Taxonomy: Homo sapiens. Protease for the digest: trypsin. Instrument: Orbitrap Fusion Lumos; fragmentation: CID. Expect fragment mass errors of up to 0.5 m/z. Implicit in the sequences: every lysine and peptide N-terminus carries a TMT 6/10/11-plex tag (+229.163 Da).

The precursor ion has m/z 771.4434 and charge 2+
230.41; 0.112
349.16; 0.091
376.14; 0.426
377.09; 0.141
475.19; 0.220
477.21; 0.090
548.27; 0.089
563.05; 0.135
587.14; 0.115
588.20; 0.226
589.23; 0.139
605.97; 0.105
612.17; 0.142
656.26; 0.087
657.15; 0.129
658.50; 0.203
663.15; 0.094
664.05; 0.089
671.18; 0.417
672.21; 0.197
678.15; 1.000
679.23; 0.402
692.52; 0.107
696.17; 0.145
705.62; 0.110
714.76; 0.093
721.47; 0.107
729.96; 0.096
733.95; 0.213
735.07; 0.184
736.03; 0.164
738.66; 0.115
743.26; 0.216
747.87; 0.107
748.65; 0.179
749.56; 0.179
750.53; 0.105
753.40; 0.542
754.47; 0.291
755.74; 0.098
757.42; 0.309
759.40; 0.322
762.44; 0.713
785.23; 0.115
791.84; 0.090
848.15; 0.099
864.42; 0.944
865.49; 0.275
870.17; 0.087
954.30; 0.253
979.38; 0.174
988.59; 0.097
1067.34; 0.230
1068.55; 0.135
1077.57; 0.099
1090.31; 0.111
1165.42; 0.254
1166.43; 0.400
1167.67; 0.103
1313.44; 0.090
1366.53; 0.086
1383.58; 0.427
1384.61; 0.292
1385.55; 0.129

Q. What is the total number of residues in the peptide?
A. Number of residues: 8.

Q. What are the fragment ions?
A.
376.14 y1 +K
475.19 y2 +V
588.20 y3 +L
864.42 y5 +FE
979.38 y6 +D
1165.42 y7 +W
377.09 b1 +F
563.05 b2 +W
678.15 b3 +D
954.30 b5 +FE
1067.34 b6 +L
1166.43 b7 +V
349.16 a1
762.44 p-H2O(2+)
679.23 b3 13C
865.49 y5 13C

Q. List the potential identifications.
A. FWDFELVK, secure, 98%

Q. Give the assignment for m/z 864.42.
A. m/z 864.42 is y5: the last 5 residues (FELVK), charge 1+.

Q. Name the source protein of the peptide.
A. WD repeat-containing protein 3 (WDR3, Q9UNX4), residues 522 to 529.

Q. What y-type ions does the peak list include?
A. y1, y2, y3, y5, y6 and y7.

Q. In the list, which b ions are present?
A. b1, b2, b3, b5, b6 and b7.